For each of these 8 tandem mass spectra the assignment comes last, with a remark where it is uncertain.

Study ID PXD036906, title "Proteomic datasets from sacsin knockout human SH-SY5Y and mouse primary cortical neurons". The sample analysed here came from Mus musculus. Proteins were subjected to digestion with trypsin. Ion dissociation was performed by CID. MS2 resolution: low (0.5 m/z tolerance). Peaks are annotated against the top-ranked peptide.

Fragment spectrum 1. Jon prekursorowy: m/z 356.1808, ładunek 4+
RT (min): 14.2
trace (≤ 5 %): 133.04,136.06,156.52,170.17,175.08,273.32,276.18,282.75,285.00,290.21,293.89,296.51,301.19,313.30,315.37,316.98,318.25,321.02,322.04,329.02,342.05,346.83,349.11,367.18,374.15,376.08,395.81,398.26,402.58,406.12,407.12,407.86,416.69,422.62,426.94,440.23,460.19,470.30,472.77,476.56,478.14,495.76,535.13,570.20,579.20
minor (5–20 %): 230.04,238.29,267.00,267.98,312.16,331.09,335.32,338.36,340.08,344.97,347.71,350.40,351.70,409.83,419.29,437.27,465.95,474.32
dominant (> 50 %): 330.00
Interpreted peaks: none
Candidates: no peptide assigned

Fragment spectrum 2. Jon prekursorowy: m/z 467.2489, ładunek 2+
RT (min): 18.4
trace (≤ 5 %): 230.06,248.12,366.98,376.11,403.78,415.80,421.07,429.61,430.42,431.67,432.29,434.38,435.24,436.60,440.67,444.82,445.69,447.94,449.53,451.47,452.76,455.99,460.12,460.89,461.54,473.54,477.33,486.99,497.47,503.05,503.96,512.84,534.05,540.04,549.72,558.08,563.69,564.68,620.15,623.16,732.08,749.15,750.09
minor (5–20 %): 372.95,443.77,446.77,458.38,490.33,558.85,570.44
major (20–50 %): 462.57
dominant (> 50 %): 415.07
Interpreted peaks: none
Candidates: none found

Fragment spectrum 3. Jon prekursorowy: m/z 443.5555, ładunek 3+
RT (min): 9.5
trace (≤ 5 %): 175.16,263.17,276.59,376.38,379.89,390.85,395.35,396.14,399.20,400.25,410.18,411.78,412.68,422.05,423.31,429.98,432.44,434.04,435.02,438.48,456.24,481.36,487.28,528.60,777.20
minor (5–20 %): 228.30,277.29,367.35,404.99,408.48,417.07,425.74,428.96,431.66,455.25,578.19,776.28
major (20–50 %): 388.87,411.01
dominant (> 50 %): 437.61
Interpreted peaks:
- y(4)+, 434.04
- y(6)+, 578.19
- y(8)+, 776.28
- y(8)++, 388.87
- b(2)++, 277.29
- y(4)-NH3+, 417.07
- y(9)-H3PO4++, 423.31
- b(2)-H3PO4+, 455.25
- b(2)-H3PO4++, 228.30
- b(6)-H3PO4++, 399.20
- parent-H3PO4+++, 411.01
- parent-H2O+++, 437.61
- b(2)-H3PO4+ 13C, 456.24
- y(8)+ 13C, 777.20
Candidates:
- [TMT6plex]-RS[Phospho]PTGSTASR 0.80

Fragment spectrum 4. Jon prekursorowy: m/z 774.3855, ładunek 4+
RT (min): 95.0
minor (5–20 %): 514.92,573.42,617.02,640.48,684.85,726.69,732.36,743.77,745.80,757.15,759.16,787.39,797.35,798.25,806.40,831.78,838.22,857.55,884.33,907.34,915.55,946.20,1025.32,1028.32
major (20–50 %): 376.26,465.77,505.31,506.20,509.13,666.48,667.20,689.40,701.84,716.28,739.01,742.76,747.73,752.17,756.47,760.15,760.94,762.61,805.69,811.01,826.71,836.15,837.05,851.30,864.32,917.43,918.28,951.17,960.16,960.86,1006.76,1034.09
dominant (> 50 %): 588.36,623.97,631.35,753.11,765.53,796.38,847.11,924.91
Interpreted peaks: none
Candidates: no peptide assigned

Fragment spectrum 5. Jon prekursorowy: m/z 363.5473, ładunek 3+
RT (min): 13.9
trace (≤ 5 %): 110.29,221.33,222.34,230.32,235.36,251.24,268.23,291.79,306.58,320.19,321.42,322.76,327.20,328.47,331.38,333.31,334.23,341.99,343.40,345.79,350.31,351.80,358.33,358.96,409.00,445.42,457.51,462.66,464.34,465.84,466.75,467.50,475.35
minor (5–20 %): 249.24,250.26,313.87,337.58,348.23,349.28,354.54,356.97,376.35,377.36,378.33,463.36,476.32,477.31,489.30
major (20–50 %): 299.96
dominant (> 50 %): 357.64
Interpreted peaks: none
Candidates: unidentified

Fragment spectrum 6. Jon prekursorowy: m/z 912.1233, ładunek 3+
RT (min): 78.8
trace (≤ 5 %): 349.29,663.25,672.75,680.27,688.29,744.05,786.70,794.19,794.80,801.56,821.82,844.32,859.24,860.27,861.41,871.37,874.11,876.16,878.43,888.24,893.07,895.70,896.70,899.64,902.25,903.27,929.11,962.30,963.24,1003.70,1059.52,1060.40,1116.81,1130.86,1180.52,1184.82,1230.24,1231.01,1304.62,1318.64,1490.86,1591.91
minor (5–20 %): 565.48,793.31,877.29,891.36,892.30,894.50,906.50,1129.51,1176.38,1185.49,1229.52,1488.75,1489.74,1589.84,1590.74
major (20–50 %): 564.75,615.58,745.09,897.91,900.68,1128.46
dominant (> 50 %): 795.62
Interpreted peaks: none
Candidates: unassigned

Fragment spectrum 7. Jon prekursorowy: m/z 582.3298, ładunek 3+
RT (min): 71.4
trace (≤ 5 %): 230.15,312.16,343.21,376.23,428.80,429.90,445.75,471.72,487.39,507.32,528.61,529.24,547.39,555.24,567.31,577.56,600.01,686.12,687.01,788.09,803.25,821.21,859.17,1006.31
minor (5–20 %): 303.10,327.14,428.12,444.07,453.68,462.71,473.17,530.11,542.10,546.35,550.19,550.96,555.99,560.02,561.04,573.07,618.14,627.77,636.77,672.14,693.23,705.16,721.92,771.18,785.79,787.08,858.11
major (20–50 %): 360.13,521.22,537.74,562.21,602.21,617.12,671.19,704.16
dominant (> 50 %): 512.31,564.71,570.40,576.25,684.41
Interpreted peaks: none
Candidates: not identified

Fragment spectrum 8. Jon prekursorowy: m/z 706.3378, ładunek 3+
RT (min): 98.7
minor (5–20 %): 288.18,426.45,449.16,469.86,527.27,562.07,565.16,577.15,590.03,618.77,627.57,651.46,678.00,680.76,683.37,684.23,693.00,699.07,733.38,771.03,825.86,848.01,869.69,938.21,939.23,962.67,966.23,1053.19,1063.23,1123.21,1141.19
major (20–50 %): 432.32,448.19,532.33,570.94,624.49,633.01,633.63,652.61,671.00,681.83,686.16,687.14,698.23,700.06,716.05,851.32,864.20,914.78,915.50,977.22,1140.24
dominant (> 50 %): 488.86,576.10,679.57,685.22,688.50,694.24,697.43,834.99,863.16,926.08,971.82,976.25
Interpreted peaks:
- y(3)+, 448.19
- y(4)+, 576.10
- y(6)+, 851.32
- y(7)+, 938.21
- y(7)++, 469.86
- y(8)+, 1053.19
- y(8)++, 527.27
- y(9)+, 1140.24
- y(9)++, 570.94
- y(10)++, 627.57
- b(4)+, 716.05
- b(5)+, 863.16
- b(6)+, 976.25
- b(7)+, 1063.23
- b(7)++, 532.33
- b(9)++, 633.01
- b(12)++, 834.99
- b(13)++, 914.78
- b(14)++, 971.82
- y(5)-NH3+, 687.14
- b(12)-H2O++, 825.86
- parent-H2O+++, 700.06
- y(3)+ 13C, 449.16
- y(4)+ 13C, 577.15
- b(5)+ 13C, 864.20
- y(7)+ 13C, 939.23
- b(6)+ 13C, 977.22
- y(9)+ 13C, 1141.19
Candidates:
- [TMT6plex]-NDQEFISDSFQQC[Carbamidomethyl]LR with an M+1 precursor 0.90